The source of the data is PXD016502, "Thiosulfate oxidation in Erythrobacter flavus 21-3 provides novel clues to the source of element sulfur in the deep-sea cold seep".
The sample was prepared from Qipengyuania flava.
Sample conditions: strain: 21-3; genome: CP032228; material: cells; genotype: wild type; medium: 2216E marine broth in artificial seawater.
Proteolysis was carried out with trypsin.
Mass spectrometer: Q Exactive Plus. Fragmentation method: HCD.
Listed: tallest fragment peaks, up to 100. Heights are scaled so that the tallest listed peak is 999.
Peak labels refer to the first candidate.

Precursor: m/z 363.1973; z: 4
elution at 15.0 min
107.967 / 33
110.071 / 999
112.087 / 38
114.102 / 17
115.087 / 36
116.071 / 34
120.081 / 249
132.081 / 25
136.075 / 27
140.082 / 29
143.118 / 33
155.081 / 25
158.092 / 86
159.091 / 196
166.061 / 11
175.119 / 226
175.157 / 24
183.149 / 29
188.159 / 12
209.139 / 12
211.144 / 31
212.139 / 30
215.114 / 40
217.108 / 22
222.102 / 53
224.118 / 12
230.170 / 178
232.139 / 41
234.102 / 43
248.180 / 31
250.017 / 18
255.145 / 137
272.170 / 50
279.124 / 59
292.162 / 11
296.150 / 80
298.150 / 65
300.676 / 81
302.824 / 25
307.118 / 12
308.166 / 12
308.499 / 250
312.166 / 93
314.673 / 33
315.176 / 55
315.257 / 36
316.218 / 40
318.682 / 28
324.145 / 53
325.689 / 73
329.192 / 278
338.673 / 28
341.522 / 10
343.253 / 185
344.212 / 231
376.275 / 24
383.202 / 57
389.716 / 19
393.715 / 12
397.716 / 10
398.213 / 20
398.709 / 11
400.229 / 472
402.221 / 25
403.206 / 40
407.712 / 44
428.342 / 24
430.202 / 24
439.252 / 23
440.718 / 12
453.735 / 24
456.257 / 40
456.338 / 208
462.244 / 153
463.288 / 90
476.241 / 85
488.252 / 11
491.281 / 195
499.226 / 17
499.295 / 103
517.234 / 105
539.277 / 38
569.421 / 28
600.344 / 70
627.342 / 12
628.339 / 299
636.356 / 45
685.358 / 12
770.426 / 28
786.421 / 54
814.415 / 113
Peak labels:
m/z 175.12: y1
m/z 272.17: y2
m/z 329.19: y3
m/z 400.23: y4
m/z 499.30: y5
m/z 636.36: y6
m/z 318.68: y6^2
m/z 344.21: b1
m/z 491.28: b2
m/z 628.34: b3
m/z 314.67: b3^2
m/z 814.42: b4
m/z 407.71: b4^2
m/z 476.24: b5^2
m/z 158.09: y1-17
m/z 255.15: y2-17
m/z 312.17: y3-17
m/z 383.20: y4-17
m/z 403.21: y7-17^2
m/z 398.71: b4-18^2
m/z 316.22: a1
m/z 463.29: a2
m/z 600.34: a3
m/z 786.42: a4
m/z 155.08: int GP
m/z 296.15: int HW-28
m/z 324.15: int HW
m/z 110.07: imm(H)
m/z 112.09: imm(R-17)
m/z 120.08: imm(F)
m/z 159.09: imm(W)
m/z 230.17: whole tag
Top candidate: (tmt)-NFHWHVAGPR (99%)
Molecular formula: C65[13C]4H97N20[15N]O14
Bond coverage: 9 of 9
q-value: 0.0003
Order not shown by the fragments: none